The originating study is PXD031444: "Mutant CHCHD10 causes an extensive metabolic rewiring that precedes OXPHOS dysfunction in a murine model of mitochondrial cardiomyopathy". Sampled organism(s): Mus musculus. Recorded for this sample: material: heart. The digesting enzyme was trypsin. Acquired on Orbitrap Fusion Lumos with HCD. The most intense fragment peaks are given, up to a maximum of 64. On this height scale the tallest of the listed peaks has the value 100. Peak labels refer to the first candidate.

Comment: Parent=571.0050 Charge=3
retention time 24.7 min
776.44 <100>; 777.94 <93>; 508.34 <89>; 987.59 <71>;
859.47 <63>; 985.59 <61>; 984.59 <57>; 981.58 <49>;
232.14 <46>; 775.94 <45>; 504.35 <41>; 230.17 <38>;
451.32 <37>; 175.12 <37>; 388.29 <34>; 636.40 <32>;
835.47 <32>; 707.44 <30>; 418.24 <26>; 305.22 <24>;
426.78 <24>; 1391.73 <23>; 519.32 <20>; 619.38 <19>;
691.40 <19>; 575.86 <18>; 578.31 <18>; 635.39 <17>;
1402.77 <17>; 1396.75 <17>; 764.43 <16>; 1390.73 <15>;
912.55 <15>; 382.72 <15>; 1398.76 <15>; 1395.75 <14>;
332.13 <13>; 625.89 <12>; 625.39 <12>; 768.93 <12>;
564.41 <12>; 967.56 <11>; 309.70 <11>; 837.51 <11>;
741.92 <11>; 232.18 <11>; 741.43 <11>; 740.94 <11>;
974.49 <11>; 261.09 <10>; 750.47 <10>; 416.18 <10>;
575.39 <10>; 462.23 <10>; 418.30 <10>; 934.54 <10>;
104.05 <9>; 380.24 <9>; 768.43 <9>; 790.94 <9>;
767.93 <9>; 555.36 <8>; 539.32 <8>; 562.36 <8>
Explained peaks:
| m/z | ion |
|---|---|
| 175.12 | y_1 +R |
| 232.14 | y_2 +G |
| 462.23 | y_4 +TE |
| 859.47 | y_8 |
| 974.49 | y_9 +D |
| 426.78 | b_2^2+ +(+304.21)-K(+304.21)D |
| 519.32 | b_4^2+ +GQ |
| 575.86 | b_5^2+ +L |
| 625.39 | b_6^2+ +V |
| 305.22 | tag ion |
| 625.89 | b_6^2+ isotope |
Candidate: (+304.21)-K(+304.21)DGQLVTEGR [99%]
Monoisotopic mass: 1709.9921 Da
Intensity explained: 18%
Backbone bonds with an ion: 7 of 9
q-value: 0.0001
Species: Mus musculus